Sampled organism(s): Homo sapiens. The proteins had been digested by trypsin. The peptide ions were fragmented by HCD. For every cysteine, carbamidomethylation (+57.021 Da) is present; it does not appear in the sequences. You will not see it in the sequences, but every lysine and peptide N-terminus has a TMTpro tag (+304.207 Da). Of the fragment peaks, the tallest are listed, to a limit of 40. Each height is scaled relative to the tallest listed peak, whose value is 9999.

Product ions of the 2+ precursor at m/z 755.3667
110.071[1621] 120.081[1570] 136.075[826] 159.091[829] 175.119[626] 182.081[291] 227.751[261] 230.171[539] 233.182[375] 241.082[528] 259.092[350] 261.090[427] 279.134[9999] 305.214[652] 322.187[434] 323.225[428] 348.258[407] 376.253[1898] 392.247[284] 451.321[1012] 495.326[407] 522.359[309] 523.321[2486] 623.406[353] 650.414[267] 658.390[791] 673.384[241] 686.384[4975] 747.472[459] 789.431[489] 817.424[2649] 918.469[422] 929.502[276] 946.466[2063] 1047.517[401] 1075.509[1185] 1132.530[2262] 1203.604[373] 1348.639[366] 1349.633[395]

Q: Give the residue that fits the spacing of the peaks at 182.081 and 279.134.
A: gap=97.053; residue=proline (P); residue mass=97.053

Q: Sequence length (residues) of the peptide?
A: The peptide has 10 residues.

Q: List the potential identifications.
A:
1) AFYMEEGVPY (confident)

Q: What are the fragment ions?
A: 120.081 is F immonium; 136.075 is Y immonium; 182.081 is y1+; 241.082 is EE-H2O internal; 259.092 is EE internal; 261.090 is ME internal; 279.134 is y2+; 305.214 is cleaved tag; 348.258 is a1+; 376.253 is b1+; 495.326 is a2+; 523.321 is b2+; 658.390 is a3+; 686.384 is b3+; 789.431 is a4+; 817.424 is b4+; 918.469 is a5+; 946.466 is b5+; 1047.517 is a6+; 1075.509 is b6+; 1132.530 is b7+

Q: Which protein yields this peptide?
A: PDZ and LIM domain protein 7 (PDLIM7, Q9NR12), residues 378 to 387.